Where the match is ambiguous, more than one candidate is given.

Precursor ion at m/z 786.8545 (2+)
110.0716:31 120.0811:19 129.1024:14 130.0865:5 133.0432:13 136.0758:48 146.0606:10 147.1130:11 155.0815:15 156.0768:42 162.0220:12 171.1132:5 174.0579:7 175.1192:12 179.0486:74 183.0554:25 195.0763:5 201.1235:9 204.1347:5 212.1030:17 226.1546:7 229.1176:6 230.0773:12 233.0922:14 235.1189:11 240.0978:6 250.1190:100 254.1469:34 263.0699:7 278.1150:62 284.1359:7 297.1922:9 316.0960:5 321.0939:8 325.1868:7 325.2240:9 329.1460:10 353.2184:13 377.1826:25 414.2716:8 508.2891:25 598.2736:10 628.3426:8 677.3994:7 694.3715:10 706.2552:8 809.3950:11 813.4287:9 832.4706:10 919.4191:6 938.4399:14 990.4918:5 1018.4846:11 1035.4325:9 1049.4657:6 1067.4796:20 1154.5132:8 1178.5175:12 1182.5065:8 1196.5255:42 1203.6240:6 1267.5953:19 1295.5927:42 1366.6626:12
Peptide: NYVEEEDRFLVC(cam)
Match confidence: 0.99
PTMs: carbamidomethylation on C12 | Calculated mass: 1571.6926 Da | Matched intensity: 53% | Neutral mass: 1571.694 Da | Order taken from the database: N1-Y2
Assigned peaks: 250.1190 (a2), 179.0486 (y1), 278.1150 (b2), 136.0758 (imm Y), 1295.5927 (b10), 1196.5255 (y9), 377.1826 (b3), 1067.4796 (y8), 1267.5953 (a10), 120.0811 (imm F), 938.4399 (y7), 133.0432 (imm C(cam)), 1178.5175 (y9-H2O), 809.3950 (y6), 694.3715 (y5), 1035.4325 (b8), 201.1235 (VE-CO internal), 1154.5132 (a9), 1182.5065 (b9), 229.1176 (VE internal), 1049.4657 (y8-H2O)

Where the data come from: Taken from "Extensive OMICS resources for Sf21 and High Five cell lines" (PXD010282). Species listed for the study: Spodoptera frugiperda and Trichoplusia ni. Experimental condition: strain: Sf21; material: cells; extract: tryptic peptides, high pH reversed-phase prefractionated; method: MaxQuant Andromeda peak list, HCD FTMS. The peptides result from digestion with trypsin. Charge deconvolution was applied to those fragments whose charge was readable.